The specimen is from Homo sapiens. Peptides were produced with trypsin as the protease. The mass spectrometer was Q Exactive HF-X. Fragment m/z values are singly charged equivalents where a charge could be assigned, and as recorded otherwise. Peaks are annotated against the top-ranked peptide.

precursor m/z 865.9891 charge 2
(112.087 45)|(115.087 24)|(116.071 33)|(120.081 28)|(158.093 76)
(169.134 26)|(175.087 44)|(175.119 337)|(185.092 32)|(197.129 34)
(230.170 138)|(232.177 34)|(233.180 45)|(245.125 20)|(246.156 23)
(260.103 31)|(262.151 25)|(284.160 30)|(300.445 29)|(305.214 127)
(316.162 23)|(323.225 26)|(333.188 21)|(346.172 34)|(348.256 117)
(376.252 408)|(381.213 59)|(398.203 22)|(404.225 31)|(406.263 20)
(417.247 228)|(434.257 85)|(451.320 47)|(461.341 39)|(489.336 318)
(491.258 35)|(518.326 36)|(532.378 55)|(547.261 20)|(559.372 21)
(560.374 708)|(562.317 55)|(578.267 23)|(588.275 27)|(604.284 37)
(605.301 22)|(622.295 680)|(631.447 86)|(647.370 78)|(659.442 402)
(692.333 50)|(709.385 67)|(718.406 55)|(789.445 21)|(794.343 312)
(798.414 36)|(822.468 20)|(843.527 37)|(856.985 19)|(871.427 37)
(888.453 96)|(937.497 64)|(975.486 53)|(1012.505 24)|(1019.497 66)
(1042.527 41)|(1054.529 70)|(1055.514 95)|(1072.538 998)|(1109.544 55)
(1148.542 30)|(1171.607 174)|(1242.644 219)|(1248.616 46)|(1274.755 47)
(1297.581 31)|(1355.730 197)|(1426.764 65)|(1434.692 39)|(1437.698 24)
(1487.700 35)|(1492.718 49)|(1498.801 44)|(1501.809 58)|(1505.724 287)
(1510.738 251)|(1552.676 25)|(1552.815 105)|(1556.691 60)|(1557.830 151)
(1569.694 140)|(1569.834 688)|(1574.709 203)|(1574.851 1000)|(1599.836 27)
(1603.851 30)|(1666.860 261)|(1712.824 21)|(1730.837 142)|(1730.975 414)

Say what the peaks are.
imm. R-NH3 112.087
y1-NH3 158.093
y1 175.119
y2 246.156
int. VPS 284.160
cleaved tag 305.214
y3-NH3 316.162
y3 333.188
a1 348.256
b1 376.252
int. VPSP 381.213
int. PVSN 398.203
y4 404.225
a2 461.341
b2 489.336
y5 491.258
a3 532.378
b3 560.374
y6-NH3 588.275
y6 605.301
a4 631.447
b4 659.442
y7 692.333
b6 843.527
precursor-H2O^2 856.985
y9-NH3 871.427
y9 888.453
y10 975.486
y11-H2O 1054.529
y11-NH3 1055.514
y11 1072.538
y12 1171.607
y13 1242.644
y14 1355.730
precursor 1730.975

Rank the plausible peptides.
(+304.21)-ALAVPSPVSNSASAR (confidence 99%)

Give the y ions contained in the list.
y1, y2, y3, y4, y5, y6, y7, y9, y10, y11, y12, y13 and y14.

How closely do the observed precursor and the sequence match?
The error is -0.6 ppm, given a calculated m/z of 865.9896.

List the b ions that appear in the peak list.
b1, b2, b3, b4 and b6.